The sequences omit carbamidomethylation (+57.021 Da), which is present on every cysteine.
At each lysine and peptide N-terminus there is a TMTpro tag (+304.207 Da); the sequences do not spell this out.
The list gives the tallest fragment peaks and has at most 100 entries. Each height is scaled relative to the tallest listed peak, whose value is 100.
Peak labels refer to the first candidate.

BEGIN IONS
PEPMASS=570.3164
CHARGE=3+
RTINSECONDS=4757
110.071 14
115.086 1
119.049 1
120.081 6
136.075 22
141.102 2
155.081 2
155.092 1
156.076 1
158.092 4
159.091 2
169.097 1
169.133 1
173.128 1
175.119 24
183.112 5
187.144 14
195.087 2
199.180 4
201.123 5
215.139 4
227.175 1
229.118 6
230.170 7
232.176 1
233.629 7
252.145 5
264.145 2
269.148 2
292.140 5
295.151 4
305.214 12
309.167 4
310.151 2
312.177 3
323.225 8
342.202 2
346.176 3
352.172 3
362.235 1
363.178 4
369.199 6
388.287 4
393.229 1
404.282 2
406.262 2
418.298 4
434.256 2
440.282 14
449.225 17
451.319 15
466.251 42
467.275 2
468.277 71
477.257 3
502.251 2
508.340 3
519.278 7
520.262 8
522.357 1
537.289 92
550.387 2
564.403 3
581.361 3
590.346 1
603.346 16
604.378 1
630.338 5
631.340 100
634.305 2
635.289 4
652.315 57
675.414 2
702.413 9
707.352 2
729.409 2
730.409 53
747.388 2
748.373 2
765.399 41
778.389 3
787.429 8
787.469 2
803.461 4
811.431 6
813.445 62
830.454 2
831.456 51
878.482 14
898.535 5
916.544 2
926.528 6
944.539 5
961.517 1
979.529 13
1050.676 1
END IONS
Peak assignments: immonium H = 110.07 | immonium Y = 136.08 | int(AP-CO) = 141.10 | int(PG) = 155.08 | y1-NH3 = 158.09 | int(AP) = 169.10 | int(VT-CO) = 173.13 | y1 = 175.12 | int(VT-H2O) = 183.11 | int(TI-CO) = 187.14 | int(GH) = 195.09 | int(II-CO) = 199.18 | int(VT) = 201.12 | int(TI) = 215.14 | int(II) = 227.18 | int(ID) = 229.12 | y4++ = 233.63 | y5++ = 269.15 | int(PGH) = 292.14 | y2-NH3 = 295.15 | whole tag = 305.21 | y2 = 312.18 | int(IID) = 342.20 | y3-NH3 = 352.17 | int(APGH) = 363.18 | y3 = 369.20 | a1 = 440.28 | y4-NH3 = 449.23 | y4 = 466.25 | b1 = 468.28 | y5-NH3 = 520.26 | y5 = 537.29 | a2 = 603.35 | b2 = 631.34 | y6-H2O = 634.31 | y6-NH3 = 635.29 | y6 = 652.32 | a3 = 702.41 | b3 = 730.41 | y7-H2O = 747.39 | y7-NH3 = 748.37 | y7 = 765.40 | a4 = 803.46 | b4-H2O = 813.45 | b4 = 831.46 | y8 = 878.48 | a5 = 916.54 | b5-H2O = 926.53 | b5 = 944.54 | y9-H2O = 961.52 | y9 = 979.53
Putative IDs: {"YYVTIIDAPGHR": 0.99}
Modified residues: only the fixed ones | Chemical formula: C73[13C]7H122N18[15N]2O21 | Calculated mass: 1707.9269 Da | Mass error: +0.3 ppm | Intensity explained: 86% | Cleavages seen: 11 of 11 | Protein match: Elongation factor 1-alpha 1 (Eef1a1, P10126) | Protein positions: 85-96 | Protein's organism: Mus musculus | Neutral mass: 1707.927 Da

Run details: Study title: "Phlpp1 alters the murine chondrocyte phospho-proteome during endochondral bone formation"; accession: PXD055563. In terms of species, the sample is from Mus musculus. The sample: material: chondrocytes; extract: total protein (unenriched); fraction: 01. The sample was digested using trypsin. Source instrument: Orbitrap Fusion Lumos.